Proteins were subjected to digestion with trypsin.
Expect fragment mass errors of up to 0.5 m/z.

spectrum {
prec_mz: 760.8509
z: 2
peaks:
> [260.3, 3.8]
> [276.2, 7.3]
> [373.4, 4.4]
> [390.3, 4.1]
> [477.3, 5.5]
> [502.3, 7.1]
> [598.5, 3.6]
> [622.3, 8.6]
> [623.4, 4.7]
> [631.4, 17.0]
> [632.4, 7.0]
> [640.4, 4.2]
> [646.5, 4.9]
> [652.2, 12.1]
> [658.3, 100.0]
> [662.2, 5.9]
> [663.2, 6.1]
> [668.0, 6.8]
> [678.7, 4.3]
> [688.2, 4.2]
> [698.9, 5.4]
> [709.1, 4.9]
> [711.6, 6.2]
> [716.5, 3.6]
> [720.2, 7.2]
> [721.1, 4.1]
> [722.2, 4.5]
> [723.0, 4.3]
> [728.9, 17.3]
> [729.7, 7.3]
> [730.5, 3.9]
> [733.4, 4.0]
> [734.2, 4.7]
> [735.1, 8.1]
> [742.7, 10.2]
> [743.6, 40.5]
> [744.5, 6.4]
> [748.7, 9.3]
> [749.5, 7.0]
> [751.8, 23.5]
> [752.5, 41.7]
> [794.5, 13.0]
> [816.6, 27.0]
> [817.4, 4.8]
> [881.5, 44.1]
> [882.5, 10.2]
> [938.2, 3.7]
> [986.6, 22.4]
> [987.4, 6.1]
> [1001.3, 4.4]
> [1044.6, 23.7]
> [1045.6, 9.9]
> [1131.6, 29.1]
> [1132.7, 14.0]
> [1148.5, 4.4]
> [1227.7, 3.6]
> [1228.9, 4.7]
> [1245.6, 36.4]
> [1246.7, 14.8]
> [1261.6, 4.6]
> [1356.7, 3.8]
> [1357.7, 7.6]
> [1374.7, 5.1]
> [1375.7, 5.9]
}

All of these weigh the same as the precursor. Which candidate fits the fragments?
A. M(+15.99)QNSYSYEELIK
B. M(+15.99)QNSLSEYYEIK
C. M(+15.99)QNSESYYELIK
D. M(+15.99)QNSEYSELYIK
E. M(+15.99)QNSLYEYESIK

Select A (M(+15.99)QNSYSYEELIK). Series b and y, matched ions: 17 for A, 11 for B, 13 for C, 11 for D and 12 for E.

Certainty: near certain
Explained peaks:
260.3,y2
276.2,b2
373.4,y3
390.3,b3
477.3,b4
502.3,y4
622.3,b5-18
631.4,y5
632.4,y5 13C
640.4,b5
751.8,precursor-18^2+
794.5,y6
881.5,y7
882.5,y7 13C
1001.3,b8-18
1044.6,y8
1045.6,y8 13C
1131.6,y9
1132.7,y9 13C
1148.5,b9
1227.7,y10-18
1245.6,y10
1246.7,y10 13C
1261.6,b10
1357.7,b11-17
1374.7,b11